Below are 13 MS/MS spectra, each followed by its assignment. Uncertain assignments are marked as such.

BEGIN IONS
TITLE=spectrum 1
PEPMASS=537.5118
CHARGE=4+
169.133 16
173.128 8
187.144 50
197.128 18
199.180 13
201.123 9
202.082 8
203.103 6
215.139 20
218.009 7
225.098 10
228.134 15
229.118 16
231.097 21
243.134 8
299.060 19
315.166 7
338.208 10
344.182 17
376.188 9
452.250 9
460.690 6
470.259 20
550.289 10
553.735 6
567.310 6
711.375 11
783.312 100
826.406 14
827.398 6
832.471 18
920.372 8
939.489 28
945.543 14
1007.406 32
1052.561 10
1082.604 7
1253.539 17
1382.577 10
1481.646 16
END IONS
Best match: ELLNPVVEFVSHPSTTC[+119.0041]R
Reliability: 35%
Fragment matches:
y6	783.312
y7	920.372
y7++	460.690
y8	1007.406
y9++	553.735
y10	1253.539
y11	1382.577
y12	1481.646
b2	243.134
b4	470.259
b5	567.310
b3-H2O	338.208
b4-H2O	452.250
b5-NH3	550.289
a2	215.139
int. PV-CO	169.133
int. PV	197.128
int. VE-CO	201.123
int. TT	203.103
int. SH	225.098
int. LN	228.134
int. VE	229.118
int. VEF	376.188

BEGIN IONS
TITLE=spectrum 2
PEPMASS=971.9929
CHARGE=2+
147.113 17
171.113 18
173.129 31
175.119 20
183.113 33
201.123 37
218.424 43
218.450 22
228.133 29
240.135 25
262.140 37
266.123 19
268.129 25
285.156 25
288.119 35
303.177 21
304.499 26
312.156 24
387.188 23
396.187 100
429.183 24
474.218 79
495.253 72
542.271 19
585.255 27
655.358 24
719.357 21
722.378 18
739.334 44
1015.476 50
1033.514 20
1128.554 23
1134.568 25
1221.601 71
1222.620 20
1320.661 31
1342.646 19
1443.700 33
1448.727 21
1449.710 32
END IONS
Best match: VTEGLTDVILYHQPDDK
Reliability: 85%
Fragment matches:
y1	147.113
y2	262.140
y4	474.218
y6	739.334
y8	1015.476
y9	1128.554
y11	1342.646
y12	1443.700
b2	201.123
b4	387.188
y5-NH3	585.255
b2-H2O	183.113
b3-H2O	312.156
a2	173.129
int. TEG	288.119
int. YHQ	429.183
int. LYHQ	542.271

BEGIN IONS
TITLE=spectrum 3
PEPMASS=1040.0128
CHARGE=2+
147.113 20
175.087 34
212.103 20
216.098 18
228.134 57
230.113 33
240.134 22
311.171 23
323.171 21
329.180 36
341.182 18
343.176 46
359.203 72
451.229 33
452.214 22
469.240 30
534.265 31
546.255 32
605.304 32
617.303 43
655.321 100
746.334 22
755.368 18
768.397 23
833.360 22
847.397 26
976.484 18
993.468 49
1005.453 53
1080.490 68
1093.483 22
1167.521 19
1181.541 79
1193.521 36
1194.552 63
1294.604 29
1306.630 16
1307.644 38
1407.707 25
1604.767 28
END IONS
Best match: GSAGGVVEAAISYTGDVADPSR
Reliability: 30%
Fragment matches:
y3	359.203
y10	1080.490
y11	1167.521
b3	216.098

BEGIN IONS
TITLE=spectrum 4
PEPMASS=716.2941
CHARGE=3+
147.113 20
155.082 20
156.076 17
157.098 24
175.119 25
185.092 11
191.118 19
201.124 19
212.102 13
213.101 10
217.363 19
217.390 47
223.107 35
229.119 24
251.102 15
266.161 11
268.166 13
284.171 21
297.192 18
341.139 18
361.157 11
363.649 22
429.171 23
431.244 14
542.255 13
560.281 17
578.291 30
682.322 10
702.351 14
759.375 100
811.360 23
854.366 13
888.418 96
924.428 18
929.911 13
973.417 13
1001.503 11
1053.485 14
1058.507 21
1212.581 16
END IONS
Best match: unknown

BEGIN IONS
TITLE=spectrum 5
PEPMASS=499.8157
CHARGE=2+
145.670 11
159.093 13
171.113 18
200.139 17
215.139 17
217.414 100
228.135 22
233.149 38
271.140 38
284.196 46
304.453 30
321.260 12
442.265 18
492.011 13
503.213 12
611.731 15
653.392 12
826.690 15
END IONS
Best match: LGLVGVNLTL
Reliability: 85%
Fragment matches:
y2	233.149
b2	171.113
b3	284.196
b7	653.392
y2-H2O	215.139
y4-H2O	442.265
int. GVN	271.140

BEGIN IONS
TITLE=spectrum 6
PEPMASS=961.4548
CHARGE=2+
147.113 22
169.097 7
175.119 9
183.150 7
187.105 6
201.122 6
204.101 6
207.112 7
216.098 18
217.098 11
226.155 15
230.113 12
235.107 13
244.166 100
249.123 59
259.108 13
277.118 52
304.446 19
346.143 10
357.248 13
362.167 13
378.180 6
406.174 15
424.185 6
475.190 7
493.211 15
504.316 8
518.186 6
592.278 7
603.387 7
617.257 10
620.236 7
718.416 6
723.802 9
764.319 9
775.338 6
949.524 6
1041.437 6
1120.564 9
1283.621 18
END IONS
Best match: EFFSQYGDVMDVFIPK
Reliability: 99%
Fragment matches:
y1	147.113
y2	244.166
y3	357.248
y4	504.316
y5	603.387
y6	718.416
y10	1120.564
y11	1283.621
b2	277.118
b3	424.185
y2-H2O	226.155
b2-H2O	259.108
b3-H2O	406.174
b4-H2O	493.211
a2	249.123
int. FS-CO	207.112
int. SQ	216.098
int. FS-H2O	217.098
int. FS	235.107
int. DVM	346.143
int. DVF	362.167

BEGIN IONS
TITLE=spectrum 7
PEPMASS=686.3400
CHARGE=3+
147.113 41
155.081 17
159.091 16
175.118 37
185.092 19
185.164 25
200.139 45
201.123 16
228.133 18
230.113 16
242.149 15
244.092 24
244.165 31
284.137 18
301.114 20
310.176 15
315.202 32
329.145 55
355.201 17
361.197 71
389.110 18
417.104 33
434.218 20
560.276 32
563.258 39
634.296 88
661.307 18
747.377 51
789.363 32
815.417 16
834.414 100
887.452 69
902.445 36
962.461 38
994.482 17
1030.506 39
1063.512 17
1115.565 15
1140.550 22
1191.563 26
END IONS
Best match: PSKPGGNVEGATQSLAEQMR
Reliability: 99%
Fragment matches:
y1	175.118
y3	434.218
y4	563.258
y5	634.296
y6	747.377
y7	834.414
y8	962.461
y9	1063.512
y11	1191.563
b2	185.092
b11	994.482
int. GAT	230.113
int. AEQ	329.145

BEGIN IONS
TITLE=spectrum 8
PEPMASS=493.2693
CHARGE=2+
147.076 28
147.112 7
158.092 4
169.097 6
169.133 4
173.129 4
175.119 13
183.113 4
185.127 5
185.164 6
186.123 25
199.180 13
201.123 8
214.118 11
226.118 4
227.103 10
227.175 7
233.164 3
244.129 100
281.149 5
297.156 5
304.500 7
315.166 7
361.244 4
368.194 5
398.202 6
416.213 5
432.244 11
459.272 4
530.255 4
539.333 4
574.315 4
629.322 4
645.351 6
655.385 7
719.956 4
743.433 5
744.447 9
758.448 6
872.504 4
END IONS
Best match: NVTASGVIPQ
Reliability: 99%
Fragment matches:
y1	147.076
y2	244.129
b2	214.118
b3	315.166
b6	530.255
b7	629.322
y2-H2O	226.118
y2-NH3	227.103
b3-H2O	297.156
b4-H2O	368.194
a2	186.123
int. VT-CO	173.129
int. VT-H2O	183.113
int. VT	201.123

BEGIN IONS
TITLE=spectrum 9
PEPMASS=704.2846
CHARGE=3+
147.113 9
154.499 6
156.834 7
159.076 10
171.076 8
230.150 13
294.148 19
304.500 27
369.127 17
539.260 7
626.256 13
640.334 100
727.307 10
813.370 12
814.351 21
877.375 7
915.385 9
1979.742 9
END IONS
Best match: TGTDSNSTESSETSTGSLC[+119.0041]K
Reliability: 40%
Fragment matches:
y1	147.113
y2	369.127
y5	626.256
y6	727.307
y7	814.351
y8	915.385
b2	159.076

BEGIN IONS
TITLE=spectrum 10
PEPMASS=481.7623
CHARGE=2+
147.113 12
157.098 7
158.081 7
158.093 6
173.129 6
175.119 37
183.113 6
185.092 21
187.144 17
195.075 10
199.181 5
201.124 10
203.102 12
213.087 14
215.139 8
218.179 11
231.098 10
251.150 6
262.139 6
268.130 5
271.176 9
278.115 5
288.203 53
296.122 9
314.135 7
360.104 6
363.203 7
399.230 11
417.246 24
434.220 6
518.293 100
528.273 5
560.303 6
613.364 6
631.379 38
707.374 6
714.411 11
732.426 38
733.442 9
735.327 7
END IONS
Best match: ETTLTELR
Reliability: 99%
Fragment matches:
y1	175.119
y2	288.203
y3	417.246
y4	518.293
y5	631.379
y6	732.426
b2	231.098
y1-NH3	158.093
y2-NH3	271.176
y5-H2O	613.364
y6-H2O	714.411
b2-H2O	213.087
b3-H2O	314.135
a2	203.102
int. TL-CO	187.144
int. TL	215.139

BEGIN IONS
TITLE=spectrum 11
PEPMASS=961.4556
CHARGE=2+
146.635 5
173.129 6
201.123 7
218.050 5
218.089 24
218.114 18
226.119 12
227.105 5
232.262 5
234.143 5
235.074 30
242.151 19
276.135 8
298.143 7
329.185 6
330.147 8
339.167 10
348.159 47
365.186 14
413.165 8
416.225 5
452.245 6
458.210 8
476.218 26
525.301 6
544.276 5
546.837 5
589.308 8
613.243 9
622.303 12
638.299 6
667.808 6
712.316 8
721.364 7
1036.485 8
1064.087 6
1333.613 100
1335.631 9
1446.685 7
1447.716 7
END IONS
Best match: M[Oxidation]SLQLPEADAEVTASESK
Reliability: 90%
Fragment matches:
y2	234.143
y6	622.303
y7	721.364
y10	1036.485
y13	1333.613
y14	1446.685
b2	235.074
b3	348.159
b4	476.218
b5	589.308
b3-H2O	330.147
b4-H2O	458.210
b5-CH4SO	525.301
int. SL-CO	173.129
int. SL	201.123
int. PE	227.105
int. LQ	242.151
int. PEAD	413.165
int. PEADAE	613.243

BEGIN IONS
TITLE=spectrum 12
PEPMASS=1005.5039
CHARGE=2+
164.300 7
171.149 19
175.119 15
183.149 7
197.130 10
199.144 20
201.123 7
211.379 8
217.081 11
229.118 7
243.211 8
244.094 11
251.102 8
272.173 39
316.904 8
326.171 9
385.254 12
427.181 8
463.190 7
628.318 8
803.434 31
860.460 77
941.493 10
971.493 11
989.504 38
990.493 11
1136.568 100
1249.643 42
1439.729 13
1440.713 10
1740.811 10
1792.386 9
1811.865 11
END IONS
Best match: VVAGDEW[Trp->Kynurenin]LFEGPGTYIPR
Reliability: 90%
Fragment matches:
y1	175.119
y2	272.173
y3	385.254
y7	803.434
y8	860.460
y9	989.504
y10	1136.568
y11	1249.643
y12	1439.729
y15	1740.811
y16	1811.865
b2	199.144
y9-H2O	971.493
a2	171.149
int. AGD	244.094

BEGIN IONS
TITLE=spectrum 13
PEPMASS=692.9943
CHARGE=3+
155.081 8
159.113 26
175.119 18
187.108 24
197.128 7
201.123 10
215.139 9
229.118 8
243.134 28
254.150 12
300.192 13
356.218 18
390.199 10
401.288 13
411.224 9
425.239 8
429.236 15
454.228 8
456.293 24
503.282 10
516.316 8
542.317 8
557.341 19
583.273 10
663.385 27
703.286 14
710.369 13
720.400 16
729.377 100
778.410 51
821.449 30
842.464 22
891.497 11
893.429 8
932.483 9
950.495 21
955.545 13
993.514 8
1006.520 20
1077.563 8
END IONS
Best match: C[Cysteinyl]APGVVGPAEADIDFDIIR
Reliability: 80%
Fragment matches:
y1	175.119
y3	401.288
y4	516.316
y5	663.385
y6	778.410
y7	891.497
y8	1006.520
y9	1077.563
b7	703.286
int. PGV	254.150

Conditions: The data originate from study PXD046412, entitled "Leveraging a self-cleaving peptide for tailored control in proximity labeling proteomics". Origin (species): Homo sapiens. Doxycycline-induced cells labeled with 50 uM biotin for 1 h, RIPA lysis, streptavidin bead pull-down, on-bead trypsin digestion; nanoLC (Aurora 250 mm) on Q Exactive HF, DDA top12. Digestion was done with trypsin. MS used: Q Exactive HF. Fragment peaks have been charge-reduced to 1+ wherever their charge could be determined.